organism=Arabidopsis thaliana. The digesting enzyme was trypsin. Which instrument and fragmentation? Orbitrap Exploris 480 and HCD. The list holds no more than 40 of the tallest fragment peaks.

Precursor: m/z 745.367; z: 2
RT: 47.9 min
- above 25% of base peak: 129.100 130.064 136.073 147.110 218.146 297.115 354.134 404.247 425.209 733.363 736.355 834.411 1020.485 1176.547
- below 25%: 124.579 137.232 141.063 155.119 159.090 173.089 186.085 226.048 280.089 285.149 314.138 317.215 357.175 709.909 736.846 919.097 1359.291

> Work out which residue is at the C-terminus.
Lysine [K].

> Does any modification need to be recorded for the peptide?
None.

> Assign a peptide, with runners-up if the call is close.
QGQGVWTEAESVAK (confidence 99%)

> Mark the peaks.
129.100 is y1-H2O | 147.110 is y1 | 159.090 is imm W | 186.085 is b2 | 218.146 is y2 | 285.149 is int. QGV | 297.115 is b3-NH3 | 314.138 is b3 | 317.215 is y3 | 354.134 is b4-NH3 | 404.247 is y4 | 733.363 is y7 | 736.355 is precursor-H2O++ | 736.846 is precursor-NH3++ | 834.411 is y8 | 1020.485 is y9

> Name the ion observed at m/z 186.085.
The identity of the m/z 186.085 peak is b2: the first 2 residues (QG), charge 1+.

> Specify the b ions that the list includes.
b2 and b3.